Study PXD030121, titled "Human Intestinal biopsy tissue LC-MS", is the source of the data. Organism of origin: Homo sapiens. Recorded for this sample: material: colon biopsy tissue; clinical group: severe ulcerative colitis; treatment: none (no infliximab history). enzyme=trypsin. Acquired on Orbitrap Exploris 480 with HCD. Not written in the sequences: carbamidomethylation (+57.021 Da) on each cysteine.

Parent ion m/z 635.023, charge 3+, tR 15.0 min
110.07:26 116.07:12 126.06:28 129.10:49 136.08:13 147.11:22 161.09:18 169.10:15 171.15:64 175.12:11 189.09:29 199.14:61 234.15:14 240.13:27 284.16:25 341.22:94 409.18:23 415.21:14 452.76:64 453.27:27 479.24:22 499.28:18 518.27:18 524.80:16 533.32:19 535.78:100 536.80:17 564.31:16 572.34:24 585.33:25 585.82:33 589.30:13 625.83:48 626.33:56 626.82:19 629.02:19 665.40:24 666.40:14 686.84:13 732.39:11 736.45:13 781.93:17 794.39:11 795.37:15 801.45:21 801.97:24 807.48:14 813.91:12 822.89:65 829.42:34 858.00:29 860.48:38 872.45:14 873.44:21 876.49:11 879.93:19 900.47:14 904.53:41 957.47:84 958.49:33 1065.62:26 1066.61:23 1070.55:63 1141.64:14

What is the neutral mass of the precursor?
With 1.00728 as the proton mass, (m/z − 1.00728) × 3 = 1902.047 Da.

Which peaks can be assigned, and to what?
y1 = 147.11; y3 = 341.22; y6 = 665.40; y7 = 736.45; y8 = 807.48; y9 = 904.53; y9^2 = 452.76; y15^2 = 801.45; y16^2 = 858.00; y16^3 = 572.34; b2 = 189.09; b14^2 = 732.39; b15^2 = 781.93; y1-H2O = 129.10; b3-H2O = 284.16; a2 = 161.09; parent-H2O^3 = 629.02; internal-PAA = 240.13; internal-PAAPQV = 564.31

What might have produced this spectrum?
STLEQKPSKPAAPQVPPK, 0.99